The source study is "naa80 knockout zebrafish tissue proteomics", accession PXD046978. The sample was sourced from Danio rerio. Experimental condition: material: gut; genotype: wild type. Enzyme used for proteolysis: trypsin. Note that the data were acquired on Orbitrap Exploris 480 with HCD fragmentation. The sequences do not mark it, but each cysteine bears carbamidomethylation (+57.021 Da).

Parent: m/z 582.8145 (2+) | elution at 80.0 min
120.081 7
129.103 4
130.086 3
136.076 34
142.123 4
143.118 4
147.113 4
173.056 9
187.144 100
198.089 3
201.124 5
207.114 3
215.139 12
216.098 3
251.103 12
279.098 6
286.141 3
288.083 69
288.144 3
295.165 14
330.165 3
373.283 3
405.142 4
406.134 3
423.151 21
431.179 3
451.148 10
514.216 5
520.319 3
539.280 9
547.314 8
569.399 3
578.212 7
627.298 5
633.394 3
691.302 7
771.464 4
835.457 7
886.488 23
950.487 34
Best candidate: TIDSDIM(+15.99)LIK, probability 99%
Mods: oxidation on M7
Molecular formula: C50H89N11O18S
Precursor error: +3.1 ppm
Explained intensity: 47%
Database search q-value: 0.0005
Source protein: Serine protease 59, tandem duplicate 2 isoform X1 (prss59.2, A0AC58HF42)
Position in protein: 114-123
Protein's organism: Danio rerio
Observed mass: 1163.614 Da
Peptide ends: one end was not made by the enzyme
Annotated peaks: 187.144 a2; 950.487 y8; 886.488 y8-CH4SO; 215.139 b2; 835.457 y7; 627.298 b6-H2O; 514.216 b5-H2O; 771.464 y7-CH4SO; 147.113 y1; 129.103 y1-H2O; 431.179 internal IDSD; 520.319 y4; 130.086 y1-NH3; 373.283 y3; 633.394 y5; 330.165 b3; 569.399 y5-CH4SO